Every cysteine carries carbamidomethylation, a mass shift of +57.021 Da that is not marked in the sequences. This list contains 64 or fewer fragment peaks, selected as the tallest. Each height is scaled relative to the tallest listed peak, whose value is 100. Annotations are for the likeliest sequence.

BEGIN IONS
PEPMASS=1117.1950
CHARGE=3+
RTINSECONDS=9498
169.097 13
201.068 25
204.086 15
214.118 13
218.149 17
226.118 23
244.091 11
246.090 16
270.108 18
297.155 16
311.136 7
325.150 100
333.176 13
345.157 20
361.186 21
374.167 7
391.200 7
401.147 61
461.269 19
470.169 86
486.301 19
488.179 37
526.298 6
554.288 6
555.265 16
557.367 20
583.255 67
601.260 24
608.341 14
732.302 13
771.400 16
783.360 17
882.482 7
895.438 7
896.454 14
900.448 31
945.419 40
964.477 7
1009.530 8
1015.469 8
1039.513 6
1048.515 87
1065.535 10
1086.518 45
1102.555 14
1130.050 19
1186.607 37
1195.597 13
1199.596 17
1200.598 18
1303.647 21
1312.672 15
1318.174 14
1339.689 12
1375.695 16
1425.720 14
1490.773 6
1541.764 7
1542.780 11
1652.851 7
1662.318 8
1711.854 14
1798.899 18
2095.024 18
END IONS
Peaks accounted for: [(218.15, "y(2) +AK"), (333.18, "y(3) +D"), (461.27, "y(4) +K"), (608.34, "y(5) +F"), (771.40, "y(6) +Y"), (900.45, "y(7) +E"), (1015.47, "y(8) +D"), (1086.52, "y(9) +A"), (1199.60, "y(10) +I"), (1312.67, "y(11) +L"), (1711.85, "y(15)"), (1798.90, "y(16) +S"), (2095.02, "y(20)"), (270.11, "b(3) +[-17.0265]-QSA"), (401.15, "b(4) +M"), (488.18, "b(5) +S"), (601.26, "b(6) +I"), (732.30, "b(7) +M"), (945.42, "b(9) +NV"), (1039.51, "y(20)-NH3^2"), (470.17, "b(5)-H2O"), (583.26, "b(6)-H2O"), (169.10, "internal-PA"), (214.12, "internal-NV"), (226.12, "internal-PAG"), (246.09, "internal-MN"), (297.16, "internal-PAGA"), (311.14, "internal-FY"), (345.16, "internal-MNV"), (361.19, "internal-NVF"), (1200.60, "y(10)+i")]
Candidate: [-17.0265]-QSAMSIMNVFYPAGASGLNDLIADEYFKDAK
Reliability: almost certain
Not ruled out: none found
Mods: cyclisation to pyroglutamate on the N-terminus
Theoretical neutral mass: 3348.5683 Da
Error: -1.5 ppm
Share of listed intensity explained: 56%
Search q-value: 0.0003
Residues the ladder does not order: Q1-A3, N8-V9, F10-Y11, P12-A15, G17-D20, A30-K31

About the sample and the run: The sample is from Salmo salar. Peptides were generated by digestion with trypsin. Mass spectrometer used: Q Exactive.